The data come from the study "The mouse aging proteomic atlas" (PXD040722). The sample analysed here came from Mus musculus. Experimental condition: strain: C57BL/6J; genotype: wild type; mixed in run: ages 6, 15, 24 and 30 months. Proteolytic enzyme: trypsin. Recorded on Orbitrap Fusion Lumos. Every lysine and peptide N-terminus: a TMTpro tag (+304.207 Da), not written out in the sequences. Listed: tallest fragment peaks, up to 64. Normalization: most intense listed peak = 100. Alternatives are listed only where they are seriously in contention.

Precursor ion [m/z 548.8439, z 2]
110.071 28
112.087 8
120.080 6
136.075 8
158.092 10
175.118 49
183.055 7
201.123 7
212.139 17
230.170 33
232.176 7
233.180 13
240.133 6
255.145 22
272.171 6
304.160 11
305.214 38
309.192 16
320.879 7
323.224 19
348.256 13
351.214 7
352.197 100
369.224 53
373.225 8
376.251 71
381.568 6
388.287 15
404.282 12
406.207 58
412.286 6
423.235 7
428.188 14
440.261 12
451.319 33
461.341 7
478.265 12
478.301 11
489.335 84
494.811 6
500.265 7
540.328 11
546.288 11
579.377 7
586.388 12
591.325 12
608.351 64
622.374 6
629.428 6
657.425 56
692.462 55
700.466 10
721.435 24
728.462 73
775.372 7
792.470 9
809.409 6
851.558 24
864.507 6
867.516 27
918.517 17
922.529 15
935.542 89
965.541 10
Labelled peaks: 175.118 -> y1+ +R, 272.171 -> y2+ +P, 369.224 -> y3+ +P, 440.261 -> y4+ +A, 608.351 -> y6+ +PA, 721.435 -> y7+ +L, 376.251 -> b1+ +A, 489.335 -> b2+ +L, 586.388 -> b3+ +P, 657.425 -> b4+ +A, 728.462 -> b5+ +A, 158.092 -> y1-NH3+, 255.145 -> y2-NH3+, 351.214 -> y3-H2O+, 352.197 -> y3-NH3+, 423.235 -> y4-NH3+, 591.325 -> y6-NH3+, 348.256 -> a1+, 461.341 -> a2+, 629.428 -> a4+, 700.466 -> a5+, 540.328 -> p-NH3++, 240.133 -> internal PAA, 112.087 -> imm R-NH3, 305.214 -> intact tag
Sequences that fit:
#1 ALPAAPPR, probability 99%
Modified residues: only the fixed ones
Elemental formula: C44[13C]7H86N12[15N]2O12
Share of listed intensity explained: 54%
Neutral mass: 1095.673 Da
Order not fixed by the main ion series: none